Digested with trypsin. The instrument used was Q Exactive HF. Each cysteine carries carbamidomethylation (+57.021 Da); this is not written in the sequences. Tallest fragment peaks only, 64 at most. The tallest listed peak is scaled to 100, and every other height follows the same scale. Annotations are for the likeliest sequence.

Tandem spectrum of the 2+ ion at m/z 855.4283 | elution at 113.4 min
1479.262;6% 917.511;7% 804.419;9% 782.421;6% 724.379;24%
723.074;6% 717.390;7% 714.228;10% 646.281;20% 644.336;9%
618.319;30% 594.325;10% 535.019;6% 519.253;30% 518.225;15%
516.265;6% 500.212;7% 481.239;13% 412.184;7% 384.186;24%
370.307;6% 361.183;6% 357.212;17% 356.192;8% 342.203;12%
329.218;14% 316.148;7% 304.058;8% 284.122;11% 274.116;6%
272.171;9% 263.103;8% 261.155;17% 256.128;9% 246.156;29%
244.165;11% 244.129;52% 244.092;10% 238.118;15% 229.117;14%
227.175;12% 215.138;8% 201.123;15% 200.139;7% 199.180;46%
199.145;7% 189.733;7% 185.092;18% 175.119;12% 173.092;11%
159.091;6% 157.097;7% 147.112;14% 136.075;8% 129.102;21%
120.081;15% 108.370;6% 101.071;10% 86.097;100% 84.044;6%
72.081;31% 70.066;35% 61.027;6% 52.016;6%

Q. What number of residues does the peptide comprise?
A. It contains 16 residues.

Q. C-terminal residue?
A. The residue is arginine (R).

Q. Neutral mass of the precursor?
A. From (m/z − 1.00728) × 2 we get 1708.842 Da.

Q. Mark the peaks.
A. 175.119 y1 | 246.156 y2 | 361.183 y3 | 519.253 y5 | 618.319 y6 | 717.390 y7 | 804.419 y8 | 917.511 y9 | 724.379 y14²⁺ | 263.103 b2 | 518.225 b5 | 646.281 b6 | 500.212 b5-H2O | 129.102 internal VG-CO | 157.097 internal VG | 185.092 internal PS | 199.145 internal VV | 201.123 internal LS | 238.118 internal PSA-H2O | 256.128 internal PSA | 357.212 internal VVGT | 384.186 internal PSAQ | 644.336 internal PSAQFL | 70.066 P immonium | 72.081 V immonium | 84.044 Q-NH3 immonium | 86.097 L/I immonium | 101.071 Q immonium | 120.081 F immonium

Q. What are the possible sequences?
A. FDPSAQFLSVVGTDAR
Confidence: 0.99
Close rivals: none close

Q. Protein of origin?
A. Pre-mRNA-processing factor 19 (CNAG_01733, J9W1J2), residues 445 to 460.